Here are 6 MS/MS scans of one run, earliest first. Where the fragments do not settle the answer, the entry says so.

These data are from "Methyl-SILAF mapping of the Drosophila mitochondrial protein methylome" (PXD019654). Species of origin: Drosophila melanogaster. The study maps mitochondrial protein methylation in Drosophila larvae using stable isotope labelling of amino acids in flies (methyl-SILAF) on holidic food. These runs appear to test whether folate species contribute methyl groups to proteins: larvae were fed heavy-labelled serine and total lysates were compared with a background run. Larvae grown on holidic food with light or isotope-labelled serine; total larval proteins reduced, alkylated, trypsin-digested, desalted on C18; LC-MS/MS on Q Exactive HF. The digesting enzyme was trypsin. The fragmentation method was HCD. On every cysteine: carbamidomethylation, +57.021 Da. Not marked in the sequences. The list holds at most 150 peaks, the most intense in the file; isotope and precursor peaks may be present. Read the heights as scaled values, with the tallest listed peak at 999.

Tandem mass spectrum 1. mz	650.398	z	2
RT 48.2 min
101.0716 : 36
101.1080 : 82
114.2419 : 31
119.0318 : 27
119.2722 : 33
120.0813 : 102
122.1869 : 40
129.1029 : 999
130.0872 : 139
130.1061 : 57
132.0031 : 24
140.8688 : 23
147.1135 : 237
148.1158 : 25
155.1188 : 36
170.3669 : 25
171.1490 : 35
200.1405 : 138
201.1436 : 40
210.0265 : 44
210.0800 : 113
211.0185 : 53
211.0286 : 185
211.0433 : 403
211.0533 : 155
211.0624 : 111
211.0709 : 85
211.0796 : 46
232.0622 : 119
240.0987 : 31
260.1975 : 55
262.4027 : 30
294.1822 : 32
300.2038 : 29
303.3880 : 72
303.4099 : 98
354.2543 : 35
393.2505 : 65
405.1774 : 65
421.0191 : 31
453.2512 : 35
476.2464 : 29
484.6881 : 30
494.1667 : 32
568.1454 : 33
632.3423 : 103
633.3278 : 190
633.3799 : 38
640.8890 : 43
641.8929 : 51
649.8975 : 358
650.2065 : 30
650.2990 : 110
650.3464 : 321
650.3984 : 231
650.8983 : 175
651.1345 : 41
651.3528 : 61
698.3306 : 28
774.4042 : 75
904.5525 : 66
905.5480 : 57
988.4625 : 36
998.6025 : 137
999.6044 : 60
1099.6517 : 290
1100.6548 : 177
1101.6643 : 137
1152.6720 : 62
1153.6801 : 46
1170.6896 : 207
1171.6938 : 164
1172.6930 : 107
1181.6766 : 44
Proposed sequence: KAREQLEAIIK as its M+1 isotope - low, 50%
Annotation: {"101.07": "immonium Q", "101.11": "a1", "129.10": "y1-H2O", "130.09": "y1-NH3", "130.11": "y1-H2O iso1", "147.11": "y1", "148.12": "y1 iso1", "200.14": "b2", "201.14": "b2 iso1", "260.20": "y2", "640.89": "p-H2O(2+)", "649.90": "p(2+)", "1099.65": "y9", "1100.65": "y9 iso1", "1101.66": "y9 iso2", "1152.67": "b10", "1153.68": "b10 iso1", "1170.69": "y10", "1171.69": "y10 iso1", "1172.69": "y10 iso2"}

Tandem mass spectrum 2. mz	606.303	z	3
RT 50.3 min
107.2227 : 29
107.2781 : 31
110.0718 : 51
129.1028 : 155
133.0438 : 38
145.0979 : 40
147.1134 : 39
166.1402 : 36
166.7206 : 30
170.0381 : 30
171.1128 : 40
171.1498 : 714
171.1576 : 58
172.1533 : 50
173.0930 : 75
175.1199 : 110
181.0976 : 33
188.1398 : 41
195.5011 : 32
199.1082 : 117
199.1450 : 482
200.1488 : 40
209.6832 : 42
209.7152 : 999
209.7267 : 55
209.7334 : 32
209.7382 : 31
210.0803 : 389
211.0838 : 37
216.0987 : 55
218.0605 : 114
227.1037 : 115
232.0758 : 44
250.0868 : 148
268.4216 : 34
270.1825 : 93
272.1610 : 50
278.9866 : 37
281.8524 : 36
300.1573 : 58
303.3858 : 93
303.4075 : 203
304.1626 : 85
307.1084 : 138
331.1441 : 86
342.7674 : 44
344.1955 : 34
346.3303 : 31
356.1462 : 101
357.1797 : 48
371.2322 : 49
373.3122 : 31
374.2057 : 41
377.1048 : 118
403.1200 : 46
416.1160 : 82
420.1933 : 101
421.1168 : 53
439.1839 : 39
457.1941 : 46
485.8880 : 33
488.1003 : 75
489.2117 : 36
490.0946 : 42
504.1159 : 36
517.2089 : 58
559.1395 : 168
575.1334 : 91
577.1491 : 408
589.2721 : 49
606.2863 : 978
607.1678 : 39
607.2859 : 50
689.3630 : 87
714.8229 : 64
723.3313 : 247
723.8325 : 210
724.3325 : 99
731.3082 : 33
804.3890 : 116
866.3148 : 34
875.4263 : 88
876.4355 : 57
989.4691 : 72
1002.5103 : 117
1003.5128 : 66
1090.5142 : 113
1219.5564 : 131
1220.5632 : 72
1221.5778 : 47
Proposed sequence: VVATPEETNADEQKER as its M+1 isotope - very high, 99%
Annotation: {"171.15": "a2", "172.15": "a2 iso1", "175.12": "y1", "199.15": "b2", "200.15": "b2 iso1", "270.18": "b3", "272.16": "int. VAT", "304.16": "y2", "356.15": "int. PEE", "371.23": "b4", "457.19": "int. TPEE", "689.36": "y5", "714.82": "y12-NH3(2+)", "723.33": "y12(2+)", "723.83": "y12(2+) iso1", "724.33": "y12(2+) iso2", "804.39": "y6", "875.43": "y7", "876.44": "y7 iso1", "989.47": "y8", "1090.51": "y9", "1219.56": "y10", "1220.56": "y10 iso1"}

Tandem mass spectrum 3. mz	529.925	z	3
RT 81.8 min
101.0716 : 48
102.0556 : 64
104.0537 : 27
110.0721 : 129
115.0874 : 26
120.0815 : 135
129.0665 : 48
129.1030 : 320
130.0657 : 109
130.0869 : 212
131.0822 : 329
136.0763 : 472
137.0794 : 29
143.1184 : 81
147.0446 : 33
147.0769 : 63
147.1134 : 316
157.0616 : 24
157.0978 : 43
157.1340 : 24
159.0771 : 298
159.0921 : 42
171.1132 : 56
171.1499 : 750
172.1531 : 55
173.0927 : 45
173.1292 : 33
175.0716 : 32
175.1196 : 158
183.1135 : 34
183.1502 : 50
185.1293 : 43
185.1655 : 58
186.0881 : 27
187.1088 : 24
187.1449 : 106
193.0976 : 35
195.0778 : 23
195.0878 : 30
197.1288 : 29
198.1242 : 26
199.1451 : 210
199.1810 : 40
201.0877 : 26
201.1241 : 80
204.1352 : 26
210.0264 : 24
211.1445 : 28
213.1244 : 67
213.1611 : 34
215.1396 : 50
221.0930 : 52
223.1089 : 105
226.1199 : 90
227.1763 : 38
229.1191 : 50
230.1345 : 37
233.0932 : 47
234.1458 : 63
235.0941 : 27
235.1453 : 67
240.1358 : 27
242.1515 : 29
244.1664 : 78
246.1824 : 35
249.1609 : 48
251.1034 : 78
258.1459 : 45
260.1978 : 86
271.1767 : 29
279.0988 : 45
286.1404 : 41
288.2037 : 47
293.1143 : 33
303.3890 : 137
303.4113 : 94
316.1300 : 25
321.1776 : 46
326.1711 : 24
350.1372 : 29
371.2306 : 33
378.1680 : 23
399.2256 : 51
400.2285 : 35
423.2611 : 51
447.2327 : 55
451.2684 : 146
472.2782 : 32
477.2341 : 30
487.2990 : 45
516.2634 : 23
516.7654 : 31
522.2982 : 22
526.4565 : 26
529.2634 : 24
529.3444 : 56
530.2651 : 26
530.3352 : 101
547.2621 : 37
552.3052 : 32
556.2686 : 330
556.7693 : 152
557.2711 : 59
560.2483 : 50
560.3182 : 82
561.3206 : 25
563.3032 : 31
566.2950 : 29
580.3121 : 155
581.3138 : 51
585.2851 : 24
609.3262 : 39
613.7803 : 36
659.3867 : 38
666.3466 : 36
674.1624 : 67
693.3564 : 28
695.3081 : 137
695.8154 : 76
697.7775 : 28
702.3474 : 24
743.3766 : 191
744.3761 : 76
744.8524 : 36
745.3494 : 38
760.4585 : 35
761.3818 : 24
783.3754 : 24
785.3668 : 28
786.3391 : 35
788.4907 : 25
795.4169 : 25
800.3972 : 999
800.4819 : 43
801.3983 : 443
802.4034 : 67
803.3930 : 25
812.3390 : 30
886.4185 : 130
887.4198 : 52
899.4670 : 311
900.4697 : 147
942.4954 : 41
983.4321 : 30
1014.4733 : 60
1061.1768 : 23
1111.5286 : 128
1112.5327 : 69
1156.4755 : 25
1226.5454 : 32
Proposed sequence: VVYDPQTAEELSSK, carrying a sodium ion in place of a proton (+21.982 Da) at an undetermined site - high, 90%
Annotation: {"101.07": "immonium Q", "102.06": "immonium E", "129.10": "y1-H2O", "130.09": "y1-NH3", "136.08": "immonium Y", "137.08": "immonium Y iso1", "147.11": "y1", "171.15": "a2", "172.15": "a2 iso1", "199.15": "b2", "234.15": "y2", "321.18": "y3", "378.17": "int. VYD", "477.23": "b4", "547.26": "y10-H2O(2+)", "556.27": "y10(2+)", "556.77": "y10(2+) iso1", "557.27": "y10(2+) iso2", "563.30": "y5", "613.78": "y11(2+)", "695.31": "y12(2+)", "695.82": "y12(2+) iso1", "702.35": "b6", "744.85": "y13(2+)", "745.35": "y13(2+) iso1", "785.37": "y7", "803.39": "b7", "886.42": "y8", "887.42": "y8 iso1", "1014.47": "y9", "1111.53": "y10", "1112.53": "y10 iso1", "1226.55": "y11"}

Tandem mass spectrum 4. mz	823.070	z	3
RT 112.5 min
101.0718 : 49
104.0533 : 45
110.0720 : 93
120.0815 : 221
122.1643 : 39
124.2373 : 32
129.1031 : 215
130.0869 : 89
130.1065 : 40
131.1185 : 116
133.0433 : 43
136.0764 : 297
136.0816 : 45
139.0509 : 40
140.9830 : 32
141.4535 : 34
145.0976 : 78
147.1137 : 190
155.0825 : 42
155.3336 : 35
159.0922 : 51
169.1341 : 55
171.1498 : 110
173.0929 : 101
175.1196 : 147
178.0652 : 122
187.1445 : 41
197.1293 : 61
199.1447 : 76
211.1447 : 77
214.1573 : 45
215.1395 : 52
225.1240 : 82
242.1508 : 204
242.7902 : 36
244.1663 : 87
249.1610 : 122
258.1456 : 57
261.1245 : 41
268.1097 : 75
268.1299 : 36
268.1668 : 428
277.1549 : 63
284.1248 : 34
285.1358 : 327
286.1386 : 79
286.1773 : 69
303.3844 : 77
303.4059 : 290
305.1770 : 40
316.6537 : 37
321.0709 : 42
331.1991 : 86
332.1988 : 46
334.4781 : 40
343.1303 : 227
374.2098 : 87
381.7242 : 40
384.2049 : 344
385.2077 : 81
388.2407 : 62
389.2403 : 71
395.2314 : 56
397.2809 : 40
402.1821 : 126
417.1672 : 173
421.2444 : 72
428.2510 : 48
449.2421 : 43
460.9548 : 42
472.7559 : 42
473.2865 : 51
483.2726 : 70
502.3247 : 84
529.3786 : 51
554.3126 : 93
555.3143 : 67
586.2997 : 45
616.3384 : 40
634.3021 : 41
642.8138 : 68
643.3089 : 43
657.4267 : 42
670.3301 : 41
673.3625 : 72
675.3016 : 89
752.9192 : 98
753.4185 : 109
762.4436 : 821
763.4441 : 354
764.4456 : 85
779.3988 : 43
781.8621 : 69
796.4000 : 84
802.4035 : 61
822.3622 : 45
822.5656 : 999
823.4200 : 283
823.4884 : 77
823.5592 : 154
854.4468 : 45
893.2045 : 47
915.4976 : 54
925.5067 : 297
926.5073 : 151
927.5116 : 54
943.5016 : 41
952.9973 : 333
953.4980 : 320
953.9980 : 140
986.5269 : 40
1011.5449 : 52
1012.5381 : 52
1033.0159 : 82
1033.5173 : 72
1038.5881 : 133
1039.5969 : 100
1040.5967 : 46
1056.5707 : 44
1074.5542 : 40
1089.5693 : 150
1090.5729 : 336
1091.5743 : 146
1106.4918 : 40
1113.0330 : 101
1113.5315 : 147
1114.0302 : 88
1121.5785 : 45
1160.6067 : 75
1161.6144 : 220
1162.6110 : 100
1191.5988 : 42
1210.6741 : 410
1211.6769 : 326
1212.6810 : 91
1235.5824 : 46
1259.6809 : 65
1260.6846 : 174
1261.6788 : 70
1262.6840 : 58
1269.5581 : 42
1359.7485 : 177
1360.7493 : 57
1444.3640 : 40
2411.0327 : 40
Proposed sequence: LQCCPTSDGSGAAILASEAFVRR as its M+1 isotope - low, 60%
Annotation: {"101.07": "immonium Q", "120.08": "immonium F", "133.04": "immonium C(cam)", "175.12": "y1", "214.16": "a2", "225.12": "b2-NH3", "242.15": "b2", "402.18": "b3", "752.92": "y15(2+)", "753.42": "y15(2+) iso1", "953.00": "y19(2+)", "953.50": "y19(2+) iso1", "954.00": "y19(2+) iso2", "1033.02": "y20(2+)", "1033.52": "y20(2+) iso1", "1113.03": "y21(2+)", "1113.53": "y21(2+) iso1", "1114.03": "y21(2+) iso2"}

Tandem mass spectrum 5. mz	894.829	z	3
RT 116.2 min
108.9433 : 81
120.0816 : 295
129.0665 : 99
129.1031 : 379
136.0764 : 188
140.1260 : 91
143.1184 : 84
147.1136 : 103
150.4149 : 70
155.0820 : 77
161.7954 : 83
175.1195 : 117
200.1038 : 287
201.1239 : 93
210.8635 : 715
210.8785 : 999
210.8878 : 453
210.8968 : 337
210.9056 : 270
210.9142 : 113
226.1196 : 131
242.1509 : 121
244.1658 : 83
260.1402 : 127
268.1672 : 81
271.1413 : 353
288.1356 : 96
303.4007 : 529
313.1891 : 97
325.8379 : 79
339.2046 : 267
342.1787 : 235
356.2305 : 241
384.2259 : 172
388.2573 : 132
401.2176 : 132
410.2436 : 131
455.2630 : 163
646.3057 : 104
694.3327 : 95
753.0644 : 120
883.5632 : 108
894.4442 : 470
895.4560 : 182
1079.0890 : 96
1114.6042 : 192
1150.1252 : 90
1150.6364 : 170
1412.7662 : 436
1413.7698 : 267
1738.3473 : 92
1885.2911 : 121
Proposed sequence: AGAALAAGCTVVVKPSEDTPLTALAVAK as its M+1 isotope - high, 90%
Annotation: {"129.07": "b2", "129.10": "y1-H2O", "147.11": "y1", "200.10": "b3", "201.12": "y2-NH3", "242.15": "int. AVA", "271.14": "b4", "313.19": "int. KPS", "356.23": "a5", "384.23": "b5", "388.26": "y4", "455.26": "b6", "883.56": "y9", "1412.77": "y14", "1413.77": "y14 iso1"}

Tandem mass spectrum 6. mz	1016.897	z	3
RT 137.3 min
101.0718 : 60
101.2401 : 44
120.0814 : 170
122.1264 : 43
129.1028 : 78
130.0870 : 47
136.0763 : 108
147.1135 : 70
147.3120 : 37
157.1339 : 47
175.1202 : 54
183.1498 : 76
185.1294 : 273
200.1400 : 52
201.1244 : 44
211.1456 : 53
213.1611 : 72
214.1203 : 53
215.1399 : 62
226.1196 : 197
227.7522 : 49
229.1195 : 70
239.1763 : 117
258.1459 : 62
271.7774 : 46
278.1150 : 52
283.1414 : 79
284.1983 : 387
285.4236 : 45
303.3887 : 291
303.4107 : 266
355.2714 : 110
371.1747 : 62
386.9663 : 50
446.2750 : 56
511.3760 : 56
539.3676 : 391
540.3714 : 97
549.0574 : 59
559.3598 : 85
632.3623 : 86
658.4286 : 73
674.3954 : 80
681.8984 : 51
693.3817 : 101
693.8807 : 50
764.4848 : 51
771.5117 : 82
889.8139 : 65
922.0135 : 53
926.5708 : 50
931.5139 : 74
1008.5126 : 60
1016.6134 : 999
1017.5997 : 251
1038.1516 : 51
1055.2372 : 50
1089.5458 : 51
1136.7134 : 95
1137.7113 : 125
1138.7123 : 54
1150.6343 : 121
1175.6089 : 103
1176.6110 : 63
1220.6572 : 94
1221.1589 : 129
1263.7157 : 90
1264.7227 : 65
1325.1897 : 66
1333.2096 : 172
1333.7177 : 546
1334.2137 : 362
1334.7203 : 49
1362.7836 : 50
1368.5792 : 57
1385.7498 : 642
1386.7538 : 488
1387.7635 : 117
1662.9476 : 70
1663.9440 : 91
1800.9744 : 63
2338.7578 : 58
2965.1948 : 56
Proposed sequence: RLAVVPQGGNTGLVGGSVPICDEIVLSLAR as its M+1 isotope - high, 90%
Annotation: {"101.07": "immonium Q", "175.12": "y1", "214.12": "int. VGG", "283.14": "int. PQG", "284.20": "int. LAV", "371.17": "int. PIC", "446.28": "y4", "511.38": "a5", "539.37": "b5", "540.37": "b5 iso1", "559.36": "y5", "632.36": "b13(2+)", "658.43": "y6", "681.90": "b14(2+)", "693.38": "y12(2+)", "693.88": "y12(2+) iso1", "764.48": "b7", "771.51": "y7", "1150.63": "b12", "1175.61": "y10", "1176.61": "y10 iso1", "1263.72": "b13", "1264.72": "b13 iso1", "1362.78": "b14", "1385.75": "y12", "1386.75": "y12 iso1", "1387.76": "y12 iso2", "1662.95": "b18", "1663.94": "b18 iso1"}